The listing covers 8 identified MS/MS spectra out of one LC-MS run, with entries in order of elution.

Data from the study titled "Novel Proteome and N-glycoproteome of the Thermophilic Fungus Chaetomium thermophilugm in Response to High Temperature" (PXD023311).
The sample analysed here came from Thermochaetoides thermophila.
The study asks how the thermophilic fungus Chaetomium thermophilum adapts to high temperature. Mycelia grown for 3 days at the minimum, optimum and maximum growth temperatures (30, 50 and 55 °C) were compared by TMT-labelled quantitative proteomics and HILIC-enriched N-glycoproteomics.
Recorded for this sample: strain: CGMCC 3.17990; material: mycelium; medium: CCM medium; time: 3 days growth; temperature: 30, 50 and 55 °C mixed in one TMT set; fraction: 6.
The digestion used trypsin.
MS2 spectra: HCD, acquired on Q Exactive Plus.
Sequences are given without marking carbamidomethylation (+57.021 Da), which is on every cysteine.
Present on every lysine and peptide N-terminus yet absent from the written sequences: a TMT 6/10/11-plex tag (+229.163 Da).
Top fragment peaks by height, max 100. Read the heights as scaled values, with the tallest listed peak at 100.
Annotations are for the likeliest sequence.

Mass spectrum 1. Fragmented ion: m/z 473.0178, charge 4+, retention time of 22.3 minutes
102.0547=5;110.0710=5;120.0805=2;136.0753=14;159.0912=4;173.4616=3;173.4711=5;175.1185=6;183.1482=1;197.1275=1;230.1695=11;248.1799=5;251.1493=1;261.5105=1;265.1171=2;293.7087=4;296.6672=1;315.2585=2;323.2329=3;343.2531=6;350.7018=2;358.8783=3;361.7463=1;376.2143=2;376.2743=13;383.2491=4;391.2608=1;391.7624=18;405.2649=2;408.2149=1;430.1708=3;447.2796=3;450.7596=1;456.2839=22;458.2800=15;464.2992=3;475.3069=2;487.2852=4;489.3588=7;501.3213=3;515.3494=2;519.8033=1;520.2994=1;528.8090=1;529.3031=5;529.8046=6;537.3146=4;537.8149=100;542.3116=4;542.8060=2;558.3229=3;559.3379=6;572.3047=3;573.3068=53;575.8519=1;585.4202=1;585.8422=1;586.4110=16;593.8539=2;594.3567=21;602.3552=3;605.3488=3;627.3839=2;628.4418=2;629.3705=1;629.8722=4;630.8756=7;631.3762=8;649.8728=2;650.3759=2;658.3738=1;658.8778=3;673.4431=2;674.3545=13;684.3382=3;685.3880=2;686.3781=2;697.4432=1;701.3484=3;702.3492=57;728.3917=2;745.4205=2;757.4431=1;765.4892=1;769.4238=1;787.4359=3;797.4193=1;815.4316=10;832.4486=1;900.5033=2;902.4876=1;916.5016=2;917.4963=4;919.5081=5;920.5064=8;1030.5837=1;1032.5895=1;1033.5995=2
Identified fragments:
* 537.81 = y6^2+
* 702.35 = b4
* 573.31 = b3
* 456.28 = y5^2+
* 594.36 = y7^2+
* 391.76 = y4^2+
* 458.28 = b2
* 136.08 = imm. Y
* 674.35 = a4
* 230.17 = cleaved tag
* 815.43 = b5
* 343.25 = b1
* 175.12 = y1
* 529.80 = y6-NH3^2+ isotope
* 102.05 = imm. E
* 110.07 = imm. H
* 529.30 = y6-NH3^2+
* 383.25 = y4-NH3^2+
* 684.34 = b4-H2O
* 323.23 = y3^2+
* 658.88 = y8^2+
* 430.17 = int(YEH)
* 358.88 = y6^3+
* 787.44 = a5
* 447.28 = y5-H2O^2+
* 650.38 = y8-H2O^2+ isotope
* 649.87 = y8-H2O^2+
* 515.35 = y2-NH3
* 315.26 = a1
* 528.81 = y6-H2O^2+
* 261.51 = y4^3+
* 797.42 = b5-H2O
* 251.15 = int(HL)
* 765.49 = y4-NH3
* 585.84 = y7-NH3^2+
Ranked matches:
1. LDDEIYEHLKR | 99%
Formula: C79[13C]8H139N19[15N]2O25 | Calculated mass: 1888.0460 Da | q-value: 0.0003 | From protein: Protein PBDC1 homolog (CTHT_0018130, G0S2Q9) | Location: 52-62 | Measured neutral mass: 1888.042 Da

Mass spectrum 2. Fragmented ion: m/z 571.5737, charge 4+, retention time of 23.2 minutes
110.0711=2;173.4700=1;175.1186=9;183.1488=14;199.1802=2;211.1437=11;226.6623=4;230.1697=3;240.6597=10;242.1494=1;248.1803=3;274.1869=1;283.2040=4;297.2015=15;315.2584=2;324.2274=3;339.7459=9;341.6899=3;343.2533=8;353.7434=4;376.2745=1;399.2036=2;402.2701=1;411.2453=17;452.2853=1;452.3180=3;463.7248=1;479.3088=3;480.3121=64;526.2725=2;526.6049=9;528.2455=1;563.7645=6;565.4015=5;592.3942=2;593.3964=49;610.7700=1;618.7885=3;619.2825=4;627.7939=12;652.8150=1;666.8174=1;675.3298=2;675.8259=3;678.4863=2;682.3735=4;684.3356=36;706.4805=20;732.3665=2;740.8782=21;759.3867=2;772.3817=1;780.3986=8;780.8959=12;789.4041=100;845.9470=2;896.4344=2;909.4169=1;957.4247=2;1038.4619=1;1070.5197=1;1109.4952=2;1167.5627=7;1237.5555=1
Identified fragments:
* 789.40 = y13^2+
* 480.31 = b2
* 593.40 = b3
* 684.34 = y11^2+
* 740.88 = y12^2+
* 706.48 = b4
* 411.25 = y3
* 297.20 = b3^2+
* 183.15 = int(IP-CO)
* 780.90 = y13-NH3^2+
* 627.79 = y10^2+
* 211.14 = int(IP)
* 240.66 = b2^2+
* 526.60 = y13^3+
* 175.12 = y1
* 343.25 = b1
* 780.40 = y13-H2O^2+
* 563.76 = y9^2+
* 565.40 = a3
* 619.28 = y10-NH3^2+
* 682.37 = y5
* 353.74 = b4^2+
* 675.83 = y11-NH3^2+
* 230.17 = cleaved tag
* 452.32 = a2
* 341.69 = y5^2+
* 324.23 = int(LIP)
* 618.79 = y10-H2O^2+
* 315.26 = a1
* 845.95 = y14^2+
* 1109.50 = y9-NH3
* 732.37 = y12-NH3^2+
* 110.07 = imm. H
* 678.49 = a4
* 675.33 = y11-H2O^2+
* 526.27 = y4
* 399.20 = y6^2+
* 242.15 = int(LQ)
* 452.29 = int(PLLQ)
* 274.19 = y2
* 1237.56 = y10-NH3
* 528.25 = y8^2+
* 463.72 = y7^2+
* 1038.46 = y8-NH3
* 402.27 = b5^2+
* 909.42 = y7-NH3
Ranked matches:
1. IHLIPLLQAEEDRDHVR | 99%
Formula: C98[13C]4H168N29[15N]O29 | Calculated mass: 2282.2698 Da | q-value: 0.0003 | From protein: NADH dehydrogenase [ubiquinone] 1 alpha subcomplex subunit 13 (CTHT_0049240, G0SB83) | Location: 65-81 | Measured neutral mass: 2282.266 Da

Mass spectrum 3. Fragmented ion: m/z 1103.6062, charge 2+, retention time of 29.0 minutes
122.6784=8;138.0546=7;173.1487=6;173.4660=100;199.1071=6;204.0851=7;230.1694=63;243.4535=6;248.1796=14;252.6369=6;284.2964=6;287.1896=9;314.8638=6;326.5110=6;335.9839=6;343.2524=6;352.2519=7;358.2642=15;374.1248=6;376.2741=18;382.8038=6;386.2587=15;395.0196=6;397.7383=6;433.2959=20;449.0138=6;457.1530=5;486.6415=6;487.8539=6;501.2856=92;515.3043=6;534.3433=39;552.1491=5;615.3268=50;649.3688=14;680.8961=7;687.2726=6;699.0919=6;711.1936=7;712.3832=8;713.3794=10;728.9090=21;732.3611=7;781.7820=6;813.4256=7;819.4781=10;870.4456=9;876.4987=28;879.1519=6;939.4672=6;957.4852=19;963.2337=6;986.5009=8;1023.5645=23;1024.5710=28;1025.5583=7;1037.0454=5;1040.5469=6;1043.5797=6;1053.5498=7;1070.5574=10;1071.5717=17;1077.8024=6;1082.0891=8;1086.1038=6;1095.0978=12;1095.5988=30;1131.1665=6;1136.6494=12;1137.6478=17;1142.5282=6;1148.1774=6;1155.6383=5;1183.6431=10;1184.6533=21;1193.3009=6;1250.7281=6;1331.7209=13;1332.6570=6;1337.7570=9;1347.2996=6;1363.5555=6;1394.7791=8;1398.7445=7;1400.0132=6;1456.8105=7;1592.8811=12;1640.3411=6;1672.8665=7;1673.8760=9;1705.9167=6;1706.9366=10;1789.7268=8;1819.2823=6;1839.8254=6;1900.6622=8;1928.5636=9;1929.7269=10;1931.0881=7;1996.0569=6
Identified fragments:
* 501.29 = b3
* 230.17 = cleaved tag
* 615.33 = b4
* 534.34 = y3
* 1095.60 = parent-NH3^2+ isotope
* 876.50 = y7
* 1024.57 = y8 isotope
* 1023.56 = y8
* 433.30 = y2
* 957.49 = b8
* 376.27 = y1
* 1137.65 = y9 isotope
* 358.26 = a2
* 386.26 = b2
* 649.37 = y4
* 1136.65 = y9
* 1095.10 = parent-NH3^2+
* 819.48 = y6
* 1183.64 = b10
* 1070.56 = b9
* 870.45 = b7
* 1673.88 = b15 isotope
* 287.19 = b1
* 712.38 = b5
* 813.43 = b6
* 1053.55 = b9-NH3
* 1672.87 = b15
* 939.47 = b8-H2O
* 1705.92 = y15
Ranked matches:
1. GVDNPTGSIIFGGIDTGK | 99%
Formula: C92[13C]8H162N22[15N]2O31 | Calculated mass: 2205.2047 Da | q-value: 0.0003 | From protein: Peptidase A1 domain-containing protein (CTHT_0041530, G0SAA2) | Location: 220-237 | Measured neutral mass: 2205.198 Da

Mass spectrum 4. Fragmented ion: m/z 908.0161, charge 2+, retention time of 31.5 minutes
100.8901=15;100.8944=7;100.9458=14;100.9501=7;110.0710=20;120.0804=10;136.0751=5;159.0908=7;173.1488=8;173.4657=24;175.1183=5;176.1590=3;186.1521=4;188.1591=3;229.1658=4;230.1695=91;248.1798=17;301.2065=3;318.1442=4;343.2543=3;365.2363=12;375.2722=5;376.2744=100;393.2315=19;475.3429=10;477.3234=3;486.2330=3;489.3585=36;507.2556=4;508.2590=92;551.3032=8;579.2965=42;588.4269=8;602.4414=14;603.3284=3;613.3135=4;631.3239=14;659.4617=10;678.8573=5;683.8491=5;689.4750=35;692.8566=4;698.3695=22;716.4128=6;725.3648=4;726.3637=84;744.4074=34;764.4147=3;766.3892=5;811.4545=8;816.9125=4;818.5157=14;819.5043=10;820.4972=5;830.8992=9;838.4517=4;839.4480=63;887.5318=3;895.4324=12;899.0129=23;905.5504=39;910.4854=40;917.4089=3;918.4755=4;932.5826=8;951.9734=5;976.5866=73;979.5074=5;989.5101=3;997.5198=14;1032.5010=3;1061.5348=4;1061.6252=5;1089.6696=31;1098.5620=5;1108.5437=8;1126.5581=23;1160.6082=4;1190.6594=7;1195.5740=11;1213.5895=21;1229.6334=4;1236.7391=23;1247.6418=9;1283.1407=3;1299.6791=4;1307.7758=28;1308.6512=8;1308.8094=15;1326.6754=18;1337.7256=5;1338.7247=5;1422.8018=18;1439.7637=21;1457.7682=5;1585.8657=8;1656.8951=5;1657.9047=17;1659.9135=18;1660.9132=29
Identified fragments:
* 376.27 = y1
* 508.26 = b2
* 230.17 = cleaved tag
* 726.36 = b4
* 976.59 = y7
* 839.45 = b5
* 579.30 = b3
* 910.49 = b6
* 905.55 = y6
* 489.36 = y2
* 689.48 = y4
* 1089.67 = y8
* 1307.78 = y10
* 899.01 = parent-H2O^2+
* 1236.74 = y9
* 1126.56 = b8
* 698.37 = a4
* 1213.59 = b9
* 1439.76 = b11
* 393.23 = b1
* 1422.80 = y11
* 1326.68 = b10
* 818.52 = y5
* 997.52 = b7
* 602.44 = y3
* 365.24 = a1
* 1195.57 = b9-H2O
* 120.08 = imm. F
* 551.30 = a3
* 1108.54 = b8-H2O
* 811.45 = a5
* 136.08 = imm. Y
* 979.51 = b7-H2O
* 1098.56 = a8
* 887.53 = y6-H2O
Ranked matches:
1. YDAFIASESLIK | 99%
Formula: C79[13C]8H137N15[15N]2O24 | Calculated mass: 1814.0231 Da | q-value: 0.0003 | From protein: Ribosomal protein (CTHT_0023560, G0S4Z9) | Location: 107-118 | Measured neutral mass: 1814.018 Da

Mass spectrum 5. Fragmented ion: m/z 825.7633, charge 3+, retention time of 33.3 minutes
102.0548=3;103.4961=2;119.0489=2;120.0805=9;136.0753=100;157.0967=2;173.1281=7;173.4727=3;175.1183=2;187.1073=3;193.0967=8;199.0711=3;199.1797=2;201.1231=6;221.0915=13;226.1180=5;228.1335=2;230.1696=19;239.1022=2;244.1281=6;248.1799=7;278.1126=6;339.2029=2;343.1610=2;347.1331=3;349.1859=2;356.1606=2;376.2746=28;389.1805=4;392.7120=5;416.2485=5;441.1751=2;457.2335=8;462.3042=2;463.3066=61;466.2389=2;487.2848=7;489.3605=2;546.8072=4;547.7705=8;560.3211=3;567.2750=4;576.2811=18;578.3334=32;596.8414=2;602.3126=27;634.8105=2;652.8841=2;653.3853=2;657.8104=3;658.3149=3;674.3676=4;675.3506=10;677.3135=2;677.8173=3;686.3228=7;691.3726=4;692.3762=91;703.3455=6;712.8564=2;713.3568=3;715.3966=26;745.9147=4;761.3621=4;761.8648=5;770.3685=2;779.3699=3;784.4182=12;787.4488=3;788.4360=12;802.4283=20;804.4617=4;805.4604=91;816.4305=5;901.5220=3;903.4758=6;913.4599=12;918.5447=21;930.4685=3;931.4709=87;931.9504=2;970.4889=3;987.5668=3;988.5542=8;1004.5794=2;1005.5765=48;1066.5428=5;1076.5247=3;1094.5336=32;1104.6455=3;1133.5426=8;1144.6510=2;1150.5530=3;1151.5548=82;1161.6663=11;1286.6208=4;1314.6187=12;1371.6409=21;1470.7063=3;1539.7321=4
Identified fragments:
* 136.08 = imm. Y
* 692.38 = y4
* 805.46 = y5
* 931.47 = b6
* 1151.55 = b8
* 463.31 = y2
* 1005.58 = y7
* 578.33 = y3
* 1094.53 = b7
* 376.27 = y1
* 602.31 = b3
* 715.40 = b4
* 1371.64 = b10
* 918.54 = y6
* 802.43 = b5
* 230.17 = cleaved tag
* 221.09 = int(YG)
* 1314.62 = b9
* 788.44 = y5-NH3
* 913.46 = b6-H2O
* 784.42 = b5-H2O
* 1161.67 = y9
* 675.35 = y4-NH3
* 988.55 = y7-NH3
* 193.10 = int(YG-CO)
* 1133.54 = b8-H2O
* 173.13 = int(LS-CO)
* 487.28 = b2
* 278.11 = int(GYG)
* 244.13 = int(GVS)
* 903.48 = a6
* 201.12 = int(LS)
* 416.25 = b1
* 226.12 = int(GVS-H2O)
* 1066.54 = a7
* 1286.62 = a9
* 1539.73 = b12-H2O
* 691.37 = y11^2+
* 674.37 = y4-H2O
* 901.52 = y6-NH3
* 987.57 = y7-H2O
* 1470.71 = b11
* 102.05 = imm. E
* 1104.65 = y8
* 787.45 = y5-H2O
* 187.11 = int(VS)
* 560.32 = y3-H2O
* 1076.52 = b7-H2O
* 441.18 = int(YGYG)
* 343.16 = int(LND)
* 228.13 = int(LN)
* 157.10 = int(GV)
Ranked matches:
1. WADLSEYGYGVSILNDSK | 99%
Formula: C107[13C]8H173N23[15N]2O35 | Calculated mass: 2474.2735 Da | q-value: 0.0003 | From protein: Alpha-mannosidase (CTHT_0067100, G0SGP6) | Location: 887-904 | Measured neutral mass: 2474.268 Da

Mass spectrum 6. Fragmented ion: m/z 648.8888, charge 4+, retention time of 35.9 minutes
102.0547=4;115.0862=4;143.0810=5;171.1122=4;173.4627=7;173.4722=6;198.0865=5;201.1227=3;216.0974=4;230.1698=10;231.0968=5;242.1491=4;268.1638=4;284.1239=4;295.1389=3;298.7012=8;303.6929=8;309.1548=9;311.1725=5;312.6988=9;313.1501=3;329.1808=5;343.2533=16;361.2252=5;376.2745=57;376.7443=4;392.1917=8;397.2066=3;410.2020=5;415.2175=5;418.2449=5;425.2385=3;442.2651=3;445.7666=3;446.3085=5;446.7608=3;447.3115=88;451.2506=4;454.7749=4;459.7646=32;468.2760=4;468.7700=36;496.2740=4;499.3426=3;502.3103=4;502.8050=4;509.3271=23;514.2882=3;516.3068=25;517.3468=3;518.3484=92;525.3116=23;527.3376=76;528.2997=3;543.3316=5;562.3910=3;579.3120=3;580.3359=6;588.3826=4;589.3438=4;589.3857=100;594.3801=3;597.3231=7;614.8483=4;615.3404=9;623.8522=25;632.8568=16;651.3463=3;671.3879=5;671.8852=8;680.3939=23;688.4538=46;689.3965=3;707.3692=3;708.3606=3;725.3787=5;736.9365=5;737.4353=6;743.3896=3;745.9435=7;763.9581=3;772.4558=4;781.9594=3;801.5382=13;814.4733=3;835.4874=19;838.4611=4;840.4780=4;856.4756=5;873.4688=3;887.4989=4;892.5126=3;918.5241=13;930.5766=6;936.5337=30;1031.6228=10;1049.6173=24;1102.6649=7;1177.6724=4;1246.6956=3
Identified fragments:
* 589.39 = y4
* 518.35 = y3
* 447.31 = y2
* 527.34 = b3
* 376.27 = y1
* 688.45 = y5
* 936.53 = b7
* 1049.62 = b8
* 509.33 = b3-H2O
* 835.49 = b6
* 343.25 = b1
* 801.54 = y6
* 918.52 = b7-H2O
* 230.17 = cleaved tag
* 1031.62 = y8
* 309.15 = int(PPN)
* 1102.66 = y9
* 930.58 = y7
* 311.17 = int(NTL-H2O)
* 329.18 = int(NTL)
* 410.20 = int(PPNT)
* 415.22 = int(LATE)
* 231.10 = int(TE)
* 143.08 = int(AA)
* 198.09 = int(NT-H2O)
* 242.15 = int(LQ)
* 216.10 = int(NT)
* 102.05 = imm. E
* 1177.67 = b9
* 171.11 = int(VA)
* 115.09 = int(AA-CO)
* 295.14 = int(PNT-H2O)
* 442.27 = int(LQSL)
* 1246.70 = b10-H2O
* 201.12 = int(SL)
* 651.35 = int(PPNTLQ)
* 313.15 = int(PNT)
* 763.96 = y13-NH3^2+
* 499.34 = a3
Ranked matches:
1. LPSPPNTLQSLLATEIVAAAK | 99%
Formula: C112[13C]8H204N26[15N]2O34 | Calculated mass: 2591.5304 Da | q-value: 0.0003 | From protein: Protein phosphatase (CTHT_0060920, G0SF61) | Location: 355-375 | Measured neutral mass: 2591.526 Da

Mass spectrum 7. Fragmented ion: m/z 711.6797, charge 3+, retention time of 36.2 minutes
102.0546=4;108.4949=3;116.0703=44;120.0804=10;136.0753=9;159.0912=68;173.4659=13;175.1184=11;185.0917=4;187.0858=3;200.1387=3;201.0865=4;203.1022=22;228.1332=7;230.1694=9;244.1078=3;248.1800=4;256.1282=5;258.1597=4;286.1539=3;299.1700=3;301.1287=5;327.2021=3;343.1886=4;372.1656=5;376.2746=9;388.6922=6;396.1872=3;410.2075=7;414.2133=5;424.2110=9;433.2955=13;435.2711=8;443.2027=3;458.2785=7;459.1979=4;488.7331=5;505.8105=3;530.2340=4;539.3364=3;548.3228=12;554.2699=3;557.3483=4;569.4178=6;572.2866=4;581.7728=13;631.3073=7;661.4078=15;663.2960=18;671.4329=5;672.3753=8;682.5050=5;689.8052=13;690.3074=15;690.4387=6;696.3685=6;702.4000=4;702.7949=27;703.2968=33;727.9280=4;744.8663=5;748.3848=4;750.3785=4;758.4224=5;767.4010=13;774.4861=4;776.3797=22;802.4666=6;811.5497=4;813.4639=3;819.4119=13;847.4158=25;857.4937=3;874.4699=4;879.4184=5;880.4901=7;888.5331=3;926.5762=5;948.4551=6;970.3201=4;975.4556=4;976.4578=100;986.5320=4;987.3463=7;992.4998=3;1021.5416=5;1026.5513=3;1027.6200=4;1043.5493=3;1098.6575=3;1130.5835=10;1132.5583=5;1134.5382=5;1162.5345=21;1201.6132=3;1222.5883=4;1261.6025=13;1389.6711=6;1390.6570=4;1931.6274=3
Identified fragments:
* 976.46 = b7
* 159.09 = imm. W
* 116.07 = y1
* 847.42 = b6
* 776.38 = b5
* 203.10 = y2
* 1162.53 = b8
* 663.30 = b4
* 1261.60 = b9
* 230.17 = cleaved tag
* 228.13 = int(VAG)
* 1389.67 = b10
* 1134.54 = a8
* 256.13 = y3-H2O
* 372.17 = int(AGGW)
* 301.13 = int(GGW)
* 414.21 = int(WVQ)
* 102.05 = imm. E
* 748.38 = a5
* 185.09 = y2-H2O
* 299.17 = int(QVA)
* 327.20 = int(VQV)
Ranked matches:
1. EGSCLAEWVQVAGGWASP | 99%
Formula: C92[13C]4H142N23[15N]O29S | Calculated mass: 2132.0200 Da | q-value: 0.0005 | From protein: Alpha-1,2-mannosyltransferase-like protein (CTHT_0072470, G0SFX3) | Location: 483-500 | Measured neutral mass: 2132.017 Da

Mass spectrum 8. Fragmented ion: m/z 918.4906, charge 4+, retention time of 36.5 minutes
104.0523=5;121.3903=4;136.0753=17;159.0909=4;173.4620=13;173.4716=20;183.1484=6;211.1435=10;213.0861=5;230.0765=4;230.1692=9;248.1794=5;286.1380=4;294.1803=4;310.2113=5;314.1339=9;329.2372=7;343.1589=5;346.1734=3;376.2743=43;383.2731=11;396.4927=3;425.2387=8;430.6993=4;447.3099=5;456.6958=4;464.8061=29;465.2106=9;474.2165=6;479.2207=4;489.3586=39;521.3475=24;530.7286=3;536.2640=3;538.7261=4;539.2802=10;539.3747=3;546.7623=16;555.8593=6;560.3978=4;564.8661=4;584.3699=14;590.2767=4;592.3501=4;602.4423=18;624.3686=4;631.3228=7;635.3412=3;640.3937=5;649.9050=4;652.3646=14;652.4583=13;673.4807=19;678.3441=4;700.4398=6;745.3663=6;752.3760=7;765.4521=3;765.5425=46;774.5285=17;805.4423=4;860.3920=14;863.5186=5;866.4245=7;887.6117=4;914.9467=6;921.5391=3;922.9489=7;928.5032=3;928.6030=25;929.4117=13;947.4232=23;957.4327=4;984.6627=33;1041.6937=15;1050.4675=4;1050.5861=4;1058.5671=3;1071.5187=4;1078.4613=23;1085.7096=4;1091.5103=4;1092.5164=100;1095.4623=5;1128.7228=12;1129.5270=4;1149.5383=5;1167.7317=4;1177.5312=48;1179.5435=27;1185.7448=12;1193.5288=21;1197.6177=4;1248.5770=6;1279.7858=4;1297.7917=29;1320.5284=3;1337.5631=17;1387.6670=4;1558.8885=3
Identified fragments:
* 1177.53 = b10
* 376.27 = y1
* 489.36 = y2
* 984.66 = y7
* 1297.79 = y10
* 1078.46 = b9
* 947.42 = b8
* 673.48 = y4
* 602.44 = y3
* 774.53 = y5
* 860.39 = b7
* 652.36 = int(PLVDNL)
* 929.41 = b8-H2O
* 539.28 = int(PLVDN)
* 314.13 = int(PDT)
* 230.17 = cleaved tag
* 425.24 = int(PLVD)
* 631.32 = b5
* 745.37 = b6
* 104.05 = imm. M
* 1149.54 = a10
* 343.16 = int(DNL)
* 310.21 = int(VPL)
* 640.39 = y10-H2O^2+
* 1085.71 = y8
* 1387.67 = b12
* 1050.47 = a9
* 887.61 = y6
* 286.14 = int(GVE)
* 1279.79 = y10-H2O
Ranked matches:
1. GESGANDSMVPLVDNLLGVEM[Oxidation]PDTPLTAILK | 99%
Formula: C154[13C]8H270N36[15N]2O53S2 | Calculated mass: 3669.9251 Da | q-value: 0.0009 | From protein: Indoleamine 2,3-dioxygenase-like protein (CTHT_0051700, G0SDG5) | Location: 302-332 | Measured neutral mass: 3669.933 Da